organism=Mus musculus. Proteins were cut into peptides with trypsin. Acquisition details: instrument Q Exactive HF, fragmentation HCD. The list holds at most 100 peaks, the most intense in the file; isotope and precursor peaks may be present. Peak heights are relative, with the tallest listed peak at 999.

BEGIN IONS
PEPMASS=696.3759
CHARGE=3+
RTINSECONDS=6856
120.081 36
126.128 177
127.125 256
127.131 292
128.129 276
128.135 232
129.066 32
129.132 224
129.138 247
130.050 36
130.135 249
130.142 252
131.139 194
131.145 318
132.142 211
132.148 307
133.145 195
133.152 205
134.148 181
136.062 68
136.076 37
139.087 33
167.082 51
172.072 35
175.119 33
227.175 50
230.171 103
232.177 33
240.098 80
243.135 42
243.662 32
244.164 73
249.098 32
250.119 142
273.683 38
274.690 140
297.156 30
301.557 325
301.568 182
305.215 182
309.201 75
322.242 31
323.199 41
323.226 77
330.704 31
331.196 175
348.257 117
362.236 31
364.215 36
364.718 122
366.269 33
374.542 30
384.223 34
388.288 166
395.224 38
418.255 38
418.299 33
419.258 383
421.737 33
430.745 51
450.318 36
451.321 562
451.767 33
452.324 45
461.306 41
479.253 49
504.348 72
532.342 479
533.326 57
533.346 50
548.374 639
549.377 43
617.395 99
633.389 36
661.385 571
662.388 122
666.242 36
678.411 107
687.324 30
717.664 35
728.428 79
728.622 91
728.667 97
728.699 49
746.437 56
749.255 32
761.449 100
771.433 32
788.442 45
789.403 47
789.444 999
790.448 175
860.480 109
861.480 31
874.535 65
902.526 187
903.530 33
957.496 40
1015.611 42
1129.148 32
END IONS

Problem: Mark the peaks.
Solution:
* 126.128 = reporter ion
* 127.125 = reporter ion
* 127.131 = reporter ion
* 128.129 = reporter ion
* 128.135 = reporter ion
* 129.132 = reporter ion
* 129.138 = reporter ion
* 130.135 = reporter ion
* 130.142 = reporter ion
* 131.139 = reporter ion
* 131.145 = reporter ion
* 132.142 = reporter ion
* 132.148 = reporter ion
* 133.145 = reporter ion
* 133.152 = reporter ion
* 134.148 = reporter ion
* 172.072 = int(NG)
* 227.175 = int(IL)
* 243.135 = int(LE)
* 274.690 = y2++
* 305.215 = whole tag
* 309.201 = y3-H3PO4++
* 419.258 = b1
* 430.745 = y6-H3PO4++
* 451.321 = y1
* 452.324 = y1 iso1
* 504.348 = a2
* 532.342 = b2
* 533.346 = b2 iso1
* 548.374 = y2
* 549.377 = y2 iso1
* 617.395 = y3-H3PO4
* 633.389 = a3
* 661.385 = b3
* 662.388 = b3 iso1
* 746.437 = y4-H3PO4
* 761.449 = a4
* 771.433 = b4-H2O
* 789.444 = b4
* 790.448 = b4 iso1
* 860.480 = y6-H3PO4
* 861.480 = y6-H3PO4 iso1
* 874.535 = a5
* 902.526 = b5
* 903.530 = b5 iso1
* 1015.611 = b6

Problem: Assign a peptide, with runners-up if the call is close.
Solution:
1. (tmtpro)-NLEQILNGGES(ph)PK(tmtpro) (very high, 99%)

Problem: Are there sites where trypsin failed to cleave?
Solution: The peptide contains none.

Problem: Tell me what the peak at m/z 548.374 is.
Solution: m/z 548.374 is labelled y2, which refers to the last 2 residues (PK), charge 1+.

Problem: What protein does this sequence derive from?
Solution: Striatin-3 (Strn3, Q9ERG2), residues 219 to 231.